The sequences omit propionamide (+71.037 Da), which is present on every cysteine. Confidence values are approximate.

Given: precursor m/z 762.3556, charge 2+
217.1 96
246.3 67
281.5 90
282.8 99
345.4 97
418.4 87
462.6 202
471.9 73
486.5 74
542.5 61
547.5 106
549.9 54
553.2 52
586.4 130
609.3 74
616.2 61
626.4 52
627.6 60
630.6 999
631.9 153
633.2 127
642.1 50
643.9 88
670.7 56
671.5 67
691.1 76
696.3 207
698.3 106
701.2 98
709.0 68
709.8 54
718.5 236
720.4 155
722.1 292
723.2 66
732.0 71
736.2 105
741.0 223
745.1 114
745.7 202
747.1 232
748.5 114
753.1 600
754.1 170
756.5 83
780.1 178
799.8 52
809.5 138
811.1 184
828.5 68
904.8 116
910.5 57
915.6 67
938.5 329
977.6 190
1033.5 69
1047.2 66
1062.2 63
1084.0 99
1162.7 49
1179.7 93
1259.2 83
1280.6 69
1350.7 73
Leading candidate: NETQIELSM(ox)TDAR
Estimated probability: 0.99
Competing matches: none
Error: +2.2 ppm
Share of listed intensity explained: 26%
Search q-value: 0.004
Order taken from the database: N1-E2, Q4-I5, M9-D11, A12-R13
Identified fragments:
ion	m/z
y_2	246.3
b_3	345.4
b_5	586.4
y_5	609.3
y_6	696.3
b_6-NH3	698.3
p-H2O 2+	753.1
y_7	809.5
b_7	828.5
b_8	915.6
y_8	938.5
y_9-H2O	1033.5
y_10-NH3	1162.7
y_10	1179.7
y_11	1280.6

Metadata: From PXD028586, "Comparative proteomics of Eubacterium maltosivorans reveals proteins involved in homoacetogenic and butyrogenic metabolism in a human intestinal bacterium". Taxonomy: Eubacterium maltosivorans. The sample was digested using trypsin. Acquisition: CID on LTQ Orbitrap. Fragment masses are of low resolution, good to about 0.5 m/z.